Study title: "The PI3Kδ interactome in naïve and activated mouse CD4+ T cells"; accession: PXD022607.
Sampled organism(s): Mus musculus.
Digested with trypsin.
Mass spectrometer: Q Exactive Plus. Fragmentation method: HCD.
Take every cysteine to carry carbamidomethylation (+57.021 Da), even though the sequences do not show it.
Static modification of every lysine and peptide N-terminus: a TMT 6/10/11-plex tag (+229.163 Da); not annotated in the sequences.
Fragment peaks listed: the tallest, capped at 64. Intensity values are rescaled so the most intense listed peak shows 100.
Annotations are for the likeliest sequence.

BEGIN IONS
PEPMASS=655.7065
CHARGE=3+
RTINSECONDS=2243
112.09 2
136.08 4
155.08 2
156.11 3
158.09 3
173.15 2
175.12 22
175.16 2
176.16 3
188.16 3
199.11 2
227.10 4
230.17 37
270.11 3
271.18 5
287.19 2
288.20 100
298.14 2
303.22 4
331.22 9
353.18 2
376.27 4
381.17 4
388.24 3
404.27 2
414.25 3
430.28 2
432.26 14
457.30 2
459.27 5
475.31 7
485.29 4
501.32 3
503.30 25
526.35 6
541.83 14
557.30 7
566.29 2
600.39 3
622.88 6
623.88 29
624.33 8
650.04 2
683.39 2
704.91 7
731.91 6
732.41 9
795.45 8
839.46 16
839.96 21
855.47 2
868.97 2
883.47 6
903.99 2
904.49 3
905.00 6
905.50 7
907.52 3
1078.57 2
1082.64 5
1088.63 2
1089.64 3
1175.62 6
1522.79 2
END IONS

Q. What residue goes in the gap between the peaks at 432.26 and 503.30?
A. The peaks are 71.04 apart, matching alanine (A) with residue mass 71.04.

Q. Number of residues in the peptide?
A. Residue count: 15.

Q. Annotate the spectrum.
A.
288.20	y2
230.17	intact tag
503.30	b3
175.12	y1
839.96	b13^2 iso1
839.46	b13^2
432.26	b2
541.83	y8^2
732.41	y12^2 iso1
331.22	b1
795.45	internal PAKPGD
557.30	y5
704.91	b10^2
475.31	a3
883.47	b7
731.91	y12^2
526.35	internal PAK
1082.64	y8
271.18	y2-NH3
303.22	a1
485.29	b3-H2O
227.10	internal PE
381.17	internal PGPE
158.09	y1-NH3
270.11	internal PGD
414.25	b2-H2O
155.08	internal PG
298.14	internal EPA
855.47	a7
404.27	a2
199.11	internal PE-CO
683.39	y11^2
112.09	Imm-R-NH3

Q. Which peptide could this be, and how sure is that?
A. TTAPGPEPAKPGDLR (prob. 99%)

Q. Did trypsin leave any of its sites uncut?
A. Missed cleavages: none.

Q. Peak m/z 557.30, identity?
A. You are looking at y5 at m/z 557.30, which corresponds to the last 5 residues (PGDLR), charge 1+.

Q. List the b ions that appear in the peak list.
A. b1, b2, b3, b7, b10 and b13.

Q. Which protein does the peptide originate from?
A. Zinc finger CCCH domain-containing protein 18 (Zc3h18, Q0P678), residues 648 to 662.